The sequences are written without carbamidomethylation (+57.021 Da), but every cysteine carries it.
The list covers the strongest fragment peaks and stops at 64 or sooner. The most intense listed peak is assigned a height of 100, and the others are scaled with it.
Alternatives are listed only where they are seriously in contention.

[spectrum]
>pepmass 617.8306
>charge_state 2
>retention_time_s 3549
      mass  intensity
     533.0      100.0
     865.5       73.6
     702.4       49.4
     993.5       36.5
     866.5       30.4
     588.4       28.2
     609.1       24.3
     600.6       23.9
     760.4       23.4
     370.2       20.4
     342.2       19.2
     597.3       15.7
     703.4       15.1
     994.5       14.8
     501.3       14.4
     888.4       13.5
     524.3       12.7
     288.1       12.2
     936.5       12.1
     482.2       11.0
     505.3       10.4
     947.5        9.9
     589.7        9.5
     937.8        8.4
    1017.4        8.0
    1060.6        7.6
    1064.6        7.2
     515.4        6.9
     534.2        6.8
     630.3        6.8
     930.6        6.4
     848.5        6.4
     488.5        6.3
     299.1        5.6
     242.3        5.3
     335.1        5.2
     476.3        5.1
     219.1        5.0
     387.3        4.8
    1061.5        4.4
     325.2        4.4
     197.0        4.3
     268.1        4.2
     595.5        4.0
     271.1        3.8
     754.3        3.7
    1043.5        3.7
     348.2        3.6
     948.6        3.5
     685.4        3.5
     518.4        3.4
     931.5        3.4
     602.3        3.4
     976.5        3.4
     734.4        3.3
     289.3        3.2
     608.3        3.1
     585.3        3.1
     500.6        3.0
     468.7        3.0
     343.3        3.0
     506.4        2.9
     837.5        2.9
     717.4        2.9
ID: GLAGAYNSNVLR (secure)
Modified residues: none | Molecular formula: C53H87N17O17 | Calculated monoisotopic mass: 1233.6466 Da | Precursor error: +0.1 ppm | Share of listed intensity explained: 70% | Bond coverage: 10 of 11 | Protein: ATP synthase gamma chain (atpG, A0A7W0BZI4) | Location: 86-97 | Species: Thermaerobacillus caldiproteolyticus | Observed mass: 1233.647 Da | Residues whose order the peaks leave open: G1-L2
Matched peaks: 242.3 -> b3, 288.1 -> y2, 299.1 -> b4, 342.2 -> a5, 370.2 -> b5, 387.3 -> y3, 501.3 -> y4, 505.3 -> a6, 515.4 -> b6-H2O, 533.0 -> y10++, 588.4 -> y5, 609.1 -> precursor-H2O++, 630.3 -> b7-NH3, 685.4 -> y6-NH3, 702.4 -> y6, 703.4 -> y6 isotope, 717.4 -> b8-NH3, 734.4 -> b8, 865.5 -> y7, 866.5 -> y7 isotope, 936.5 -> y8, 947.5 -> b10, 948.6 -> b10 isotope, 976.5 -> y9-NH3, 993.5 -> y9, 994.5 -> y9 isotope, 1043.5 -> b11-NH3, 1060.6 -> b11, 1061.5 -> b11 isotope, 1064.6 -> y10

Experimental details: Taxonomy: Thermaerobacillus caldiproteolyticus. Conditions of this sample: strain: 1A02591; material: culture supernatant (secretome); medium: casein medium (0.3% casein, 0.2% yeast extract, artificial seawater, pH 7.5); time: 12 h growth at 55°C; extract: TCA/acetone precipitated proteins, trypsin digest; genome: JAEILW000000000. The digesting enzyme was trypsin. Instrument and fragmentation method: LTQ Orbitrap Elite, CID. Fragments were measured at unit resolution, so match them within 0.5 m/z.